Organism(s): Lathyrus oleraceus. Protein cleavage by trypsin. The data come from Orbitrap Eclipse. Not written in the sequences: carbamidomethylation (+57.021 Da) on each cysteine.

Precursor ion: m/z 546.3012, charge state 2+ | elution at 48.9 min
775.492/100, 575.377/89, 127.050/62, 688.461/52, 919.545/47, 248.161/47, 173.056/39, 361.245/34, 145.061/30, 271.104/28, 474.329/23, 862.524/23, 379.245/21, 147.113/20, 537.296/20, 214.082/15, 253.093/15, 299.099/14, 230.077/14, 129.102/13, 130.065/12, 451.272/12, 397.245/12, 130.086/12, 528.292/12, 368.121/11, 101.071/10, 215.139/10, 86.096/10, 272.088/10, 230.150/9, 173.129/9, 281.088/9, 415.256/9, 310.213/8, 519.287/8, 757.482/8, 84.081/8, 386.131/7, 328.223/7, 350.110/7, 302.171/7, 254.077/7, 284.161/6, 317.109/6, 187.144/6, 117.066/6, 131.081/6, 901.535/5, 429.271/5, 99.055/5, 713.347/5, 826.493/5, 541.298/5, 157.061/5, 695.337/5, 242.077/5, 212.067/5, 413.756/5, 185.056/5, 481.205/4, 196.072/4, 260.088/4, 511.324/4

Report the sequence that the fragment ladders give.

In neutral form, the 2+ precursor at m/z 546.3012 has a mass of 1090.588 Da.

y-ion ladder, read starting at the C-terminus, from H2O plus a proton (19.018):
y1 147.113: +128.095 = K
y2 248.161: +101.048 = T
y3 361.245: +113.084 = L/I
y4 474.329: +113.084 = L/I
y5 575.377: +101.048 = T
y6 688.461: +113.084 = L/I
y7 775.492: +87.031 = S
y8 862.524: +87.032 = S
y9 919.545: +57.021 = G
From the last y ion up to MH+: 172.05 = possibly D + G (order not shown)

b ladder (N-terminus first), start = proton (1.007):
b2 173.056: +172.049 = possibly D + G (order not shown)
b3 230.077: +57.021 = G
b4 317.109: +87.032 = S

That gives <gap 172.049>GSSLTLLTK; these steps do not settle the rest. I and L are not distinguished.

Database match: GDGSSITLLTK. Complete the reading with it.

172.049 = GD (calculated 172.048)
The whole peptide comes to 1090.587 Da, against 1090.588 measured.

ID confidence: 99%
Marked peaks:
* 147.113 = y(1)
* 248.161 = y(2)
* 361.245 = y(3)
* 474.329 = y(4)
* 575.377 = y(5)
* 688.461 = y(6)
* 775.492 = y(7)
* 862.524 = y(8)
* 919.545 = y(9)
* 173.056 = b(2)
* 230.077 = b(3)
* 317.109 = b(4)
* 129.102 = y(1)-H2O
* 130.086 = y(1)-NH3
* 230.150 = y(2)-H2O
* 757.482 = y(7)-H2O
* 379.245 = y(7)-H2O++
* 901.535 = y(9)-H2O
* 451.272 = y(9)-H2O++
* 212.067 = b(3)-H2O
* 299.099 = b(4)-H2O
* 386.131 = b(5)-H2O
* 713.347 = b(8)-H2O
* 145.061 = a(2)
* 537.296 = p-H2O++
* 187.144 = internal IT-CO
* 215.139 = internal IT
* 242.077 = internal DGS-H2O
* 260.088 = internal DGS
* 284.161 = internal SIT-H2O
* 302.171 = internal SIT
* 310.213 = internal ITL-H2O
* 328.223 = internal ITL
* 415.256 = internal SITL
* 429.271 = internal TLLT
* 84.081 = imm(K-NH3)
* 86.096 = imm(L/I)